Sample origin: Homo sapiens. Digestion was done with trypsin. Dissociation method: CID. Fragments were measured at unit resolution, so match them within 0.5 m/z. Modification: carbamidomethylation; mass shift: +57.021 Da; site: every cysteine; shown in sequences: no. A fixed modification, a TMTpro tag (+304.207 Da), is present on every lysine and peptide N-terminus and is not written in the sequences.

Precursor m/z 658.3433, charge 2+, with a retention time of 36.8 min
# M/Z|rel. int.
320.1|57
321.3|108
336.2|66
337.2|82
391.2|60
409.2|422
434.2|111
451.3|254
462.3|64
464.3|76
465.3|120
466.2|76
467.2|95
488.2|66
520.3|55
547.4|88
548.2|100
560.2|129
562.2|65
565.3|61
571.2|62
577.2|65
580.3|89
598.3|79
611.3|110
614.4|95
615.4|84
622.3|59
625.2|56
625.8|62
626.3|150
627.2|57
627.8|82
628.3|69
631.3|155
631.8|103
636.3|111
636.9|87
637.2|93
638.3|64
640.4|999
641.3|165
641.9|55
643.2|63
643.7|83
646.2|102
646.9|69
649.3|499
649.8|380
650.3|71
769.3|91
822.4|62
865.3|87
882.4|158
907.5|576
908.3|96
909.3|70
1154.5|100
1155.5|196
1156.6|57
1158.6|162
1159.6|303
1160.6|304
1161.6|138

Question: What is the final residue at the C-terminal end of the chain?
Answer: Arginine, symbol R.

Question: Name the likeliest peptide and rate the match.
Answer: EIGTSDFSR, probable, 90%

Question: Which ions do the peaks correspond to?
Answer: y3 +FSR 409.2 | y5 +SD 611.3 | y7 +GT 769.3 | y8 +I 882.4 | b1 +E 434.2 | b2 +I 547.4 | b6 907.5 | y3-H2O 391.2 | y8-NH3 865.3 | prec-H2O²⁺ 649.3 | b6 M+1 908.3